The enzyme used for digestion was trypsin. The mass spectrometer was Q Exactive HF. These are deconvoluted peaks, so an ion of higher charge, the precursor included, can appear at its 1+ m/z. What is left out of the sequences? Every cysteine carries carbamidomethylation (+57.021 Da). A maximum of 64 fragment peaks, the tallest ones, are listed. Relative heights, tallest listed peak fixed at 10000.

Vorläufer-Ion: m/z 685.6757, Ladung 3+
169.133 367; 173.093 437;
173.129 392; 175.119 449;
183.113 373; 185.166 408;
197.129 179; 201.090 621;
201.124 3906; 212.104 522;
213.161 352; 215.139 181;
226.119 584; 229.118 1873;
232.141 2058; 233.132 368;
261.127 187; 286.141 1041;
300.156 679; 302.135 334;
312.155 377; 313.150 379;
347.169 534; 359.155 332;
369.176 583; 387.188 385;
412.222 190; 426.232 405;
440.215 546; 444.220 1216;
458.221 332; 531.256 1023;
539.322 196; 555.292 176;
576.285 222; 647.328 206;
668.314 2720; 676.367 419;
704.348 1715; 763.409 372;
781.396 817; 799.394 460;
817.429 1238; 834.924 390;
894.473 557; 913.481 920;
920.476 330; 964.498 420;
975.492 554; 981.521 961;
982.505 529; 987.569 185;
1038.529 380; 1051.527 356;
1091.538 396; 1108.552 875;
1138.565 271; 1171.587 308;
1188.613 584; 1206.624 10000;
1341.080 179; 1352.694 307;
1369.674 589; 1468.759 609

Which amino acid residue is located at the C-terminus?
R (arginine).

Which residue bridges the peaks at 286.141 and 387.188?
Gap: 101.047 | Match: threonine (T) | Residue mass: 101.048

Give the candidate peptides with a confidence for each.
1) DLGTAEVYPQSLIHSPN[Deamidated]GR (confidence 99%)

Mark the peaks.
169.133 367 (unknown); 173.093 437 (internal-TA);
173.129 392 (unknown); 175.119 449 (y1);
183.113 373 (unknown); 185.166 408 (unknown);
197.129 179 (unknown); 201.090 621 (unknown);
201.124 3906 (a2); 212.104 522 (unknown);
213.161 352 (unknown); 215.139 181 (unknown);
226.119 584 (internal-PQ); 229.118 1873 (b2);
232.141 2058 (y2); 233.132 368 (unknown);
261.127 187 (unknown); 286.141 1041 (b3);
300.156 679 (internal-AEV); 302.135 334 (internal-TAE);
312.155 377 (unknown); 313.150 379 (internal-PQS);
347.169 534 (y3); 359.155 332 (internal-GTAE);
369.176 583 (b4-H2O); 387.188 385 (b4);
412.222 190 (unknown); 426.232 405 (unknown);
440.215 546 (b5-H2O); 444.220 1216 (y4);
458.221 332 (b5); 531.256 1023 (y5);
539.322 196 (internal-PQSLI); 555.292 176 (y10++);
576.285 222 (unknown); 647.328 206 (unknown);
668.314 2720 (y6); 676.367 419 (unknown);
704.348 1715 (unknown); 763.409 372 (unknown);
781.396 817 (y7); 799.394 460 (y14++);
817.429 1238 (unknown); 834.924 390 (y15++);
894.473 557 (y8); 913.481 920 (unknown);
920.476 330 (unknown); 964.498 420 (y9-NH3);
975.492 554 (unknown); 981.521 961 (y9);
982.505 529 (unknown); 987.569 185 (unknown);
1038.529 380 (unknown); 1051.527 356 (unknown);
1091.538 396 (unknown); 1108.552 875 (unknown);
1138.565 271 (unknown); 1171.587 308 (unknown);
1188.613 584 (y11-H2O); 1206.624 10000 (y11);
1341.080 179 (unknown); 1352.694 307 (unknown);
1369.674 589 (y12); 1468.759 609 (y13)

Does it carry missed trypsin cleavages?
It has none.

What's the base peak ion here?
The peak at m/z 1206.624 is assigned to y11, which represents the last 11 residues (PQSLIHSPNGR), charge 1+.